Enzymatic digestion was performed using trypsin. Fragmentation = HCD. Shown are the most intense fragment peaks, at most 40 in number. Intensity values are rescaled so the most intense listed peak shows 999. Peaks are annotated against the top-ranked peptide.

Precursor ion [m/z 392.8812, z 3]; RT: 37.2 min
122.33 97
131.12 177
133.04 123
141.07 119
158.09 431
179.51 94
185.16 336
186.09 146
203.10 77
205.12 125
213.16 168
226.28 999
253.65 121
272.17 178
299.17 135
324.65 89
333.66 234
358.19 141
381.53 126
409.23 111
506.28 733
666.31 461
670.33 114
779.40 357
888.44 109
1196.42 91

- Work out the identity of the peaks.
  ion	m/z
y2	272.17
y3	409.23
y3 2+	205.12
y4	506.28
y4 2+	253.65
y5	666.31
y5 2+	333.66
y6	779.40
b2	186.09
b3	299.17
b8-NH3	888.44
a2	158.09
int. LV-CO	185.16
int. LV	213.16
imm C(cam)	133.04

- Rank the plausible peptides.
  NALVLC[Carbamidomethyl]PHPR
P(correct): 0.99
Alternative assignments: -

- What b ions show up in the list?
  b2 and b3.

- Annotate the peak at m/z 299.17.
  m/z 299.17 is b3: the first 3 residues (NAL), charge 1+.